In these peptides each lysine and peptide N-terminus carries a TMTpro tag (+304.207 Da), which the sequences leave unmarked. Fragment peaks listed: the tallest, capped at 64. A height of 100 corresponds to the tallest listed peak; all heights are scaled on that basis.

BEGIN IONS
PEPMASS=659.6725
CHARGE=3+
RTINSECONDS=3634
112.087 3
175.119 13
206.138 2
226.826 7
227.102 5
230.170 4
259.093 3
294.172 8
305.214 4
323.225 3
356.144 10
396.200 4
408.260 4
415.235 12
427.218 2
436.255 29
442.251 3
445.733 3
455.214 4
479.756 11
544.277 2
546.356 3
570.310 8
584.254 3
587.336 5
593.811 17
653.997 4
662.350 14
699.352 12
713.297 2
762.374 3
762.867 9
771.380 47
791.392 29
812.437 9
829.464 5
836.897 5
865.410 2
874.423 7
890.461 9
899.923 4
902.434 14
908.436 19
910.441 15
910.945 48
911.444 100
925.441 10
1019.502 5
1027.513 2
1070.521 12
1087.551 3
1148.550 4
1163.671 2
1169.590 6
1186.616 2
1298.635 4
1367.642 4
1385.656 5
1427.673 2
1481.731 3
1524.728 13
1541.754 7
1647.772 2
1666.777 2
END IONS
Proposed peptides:
- MPEEVEELEQQRR, probability 0.99
Modifications: only the fixed ones | Molecular formula: C76[13C]7H138N22[15N]2O29S | Monoisotopic mass: 1975.9958 Da | Precursor mass error: -0.1 ppm | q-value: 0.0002
Fragment annotation: 175.119 = y1 +R, 587.336 = y4 +QQR, 294.172 = y4^2, 829.464 = y6 +LE, 415.235 = y6^2, 479.756 = y7^2 +E, 1087.551 = y8 +E, 544.277 = y8^2, 1186.616 = y9 +V, 593.811 = y9^2, 1541.754 = y12 +PEE, 771.380 = y12^2, 436.255 = b1 +M, 662.350 = b3 +PE, 791.392 = b4 +E, 890.461 = b5 +V, 1019.502 = b6 +E, 1148.550 = b7 +E, 442.251 = y3-NH3, 570.310 = y4-NH3, 699.352 = y5-NH3, 812.437 = y6-NH3, 1070.521 = y8-NH3, 1169.590 = y9-NH3, 1298.635 = y10-NH3, 1427.673 = y11-NH3, 1524.728 = y12-NH3, 762.374 = y12-H2O^2, 762.867 = y12-NH3^2, 408.260 = a1, 653.997 = precursor-NH3^3, 227.102 = internal PE, 259.093 = internal EE, 356.144 = internal PEE, 455.214 = internal PEEV, 584.254 = internal PEEVE, 713.297 = internal PEEVEE, 112.087 = imm. R-NH3, 305.214 = whole tag

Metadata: Protease for the digest: trypsin. Measurements were performed with Orbitrap Fusion Lumos as the instrument.